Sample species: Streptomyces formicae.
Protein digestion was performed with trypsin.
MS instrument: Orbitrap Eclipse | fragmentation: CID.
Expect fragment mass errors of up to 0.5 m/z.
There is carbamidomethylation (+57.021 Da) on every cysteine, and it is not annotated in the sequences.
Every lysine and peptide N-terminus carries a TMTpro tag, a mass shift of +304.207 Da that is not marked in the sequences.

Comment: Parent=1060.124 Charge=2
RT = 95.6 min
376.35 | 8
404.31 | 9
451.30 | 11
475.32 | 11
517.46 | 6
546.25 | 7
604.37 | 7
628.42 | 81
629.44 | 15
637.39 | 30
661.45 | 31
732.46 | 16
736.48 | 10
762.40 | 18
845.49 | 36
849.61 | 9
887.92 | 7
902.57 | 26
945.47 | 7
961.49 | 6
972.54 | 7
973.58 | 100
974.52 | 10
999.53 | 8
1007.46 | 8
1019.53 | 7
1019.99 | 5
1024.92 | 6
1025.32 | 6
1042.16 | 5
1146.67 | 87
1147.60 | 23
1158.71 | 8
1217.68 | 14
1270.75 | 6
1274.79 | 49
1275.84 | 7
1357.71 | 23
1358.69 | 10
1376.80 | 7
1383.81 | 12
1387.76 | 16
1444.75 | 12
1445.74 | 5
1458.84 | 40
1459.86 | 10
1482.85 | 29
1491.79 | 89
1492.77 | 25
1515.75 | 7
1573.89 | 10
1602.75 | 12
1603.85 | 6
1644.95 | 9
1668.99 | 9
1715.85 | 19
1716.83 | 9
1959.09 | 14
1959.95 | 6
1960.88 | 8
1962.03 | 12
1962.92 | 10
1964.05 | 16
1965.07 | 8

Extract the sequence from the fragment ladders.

In neutral form, the 2+ precursor at m/z 1060.124 has a mass of 2118.233 Da.

In the y series, reading runs from the C-terminus and begins at water plus a proton (19.018):
y1 451.30: +432.28 = K(+304.21)
y2 637.39: +186.09 = W
y3 736.48: +99.09 = V
y4 849.61: +113.13 = L/I
y? 1146.67: +297.06 = possibly C(+57.02) + H
y? 1217.68: +71.01 = A
y? 1274.79: +57.11 = G
y? 1387.76: +112.97 = L/I
y? 1458.84: +71.08 = A
y? 1573.89: +115.05 = D
y? 1644.95: +71.06 = A
Taking the last y ion from MH+ leaves 474.29 = possibly A + V, or G + L/I, after taking off the terminal +304.21

b-ion ladder, read starting at the N-terminus, from a single proton (1.007):
b1 376.35: +375.34 = A with the terminal +304.21
b2 475.32: +98.97 = V
b3 546.25: +70.93 = A
b4 661.45: +115.20 = D
b5 732.46: +71.01 = A
b6 845.49: +113.03 = L/I
b7 902.57: +57.08 = G
b8 973.58: +71.01 = A
b? 1270.75: +297.17 = possibly C(+57.02) + H
b? 1383.81: +113.06 = L/I
b? 1482.85: +99.04 = V
b? 1668.99: +186.14 = W
From the final b ion to the full peptide (MH+, water subtracted): 432.24 = K(+304.21)

Partial sequence: AVADALGA<gap 297.17>LVWK. Read L as L or I.

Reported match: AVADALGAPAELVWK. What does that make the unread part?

PAE weighs 297.132, for the gap of 297.17.
Total: 2118.233 Da calculated, 2118.233 Da from the precursor.

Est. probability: 99%
Interpreted peaks: 451.30 is y1, 637.39 is y2, 736.48 is y3, 849.61 is y4, 1146.67 is y7, 1217.68 is y8, 1274.79 is y9, 1387.76 is y10, 1458.84 is y11, 1573.89 is y12, 1644.95 is y13, 376.35 is b1, 475.32 is b2, 546.25 is b3, 661.45 is b4, 732.46 is b5, 845.49 is b6, 902.57 is b7, 973.58 is b8, 1270.75 is b11, 1383.81 is b12, 1482.85 is b13, 1668.99 is b14, 961.49 is y5-NH3, 974.52 is b8 13C, 1147.60 is y7 13C, 1275.84 is y9 13C, 1459.86 is y11 13C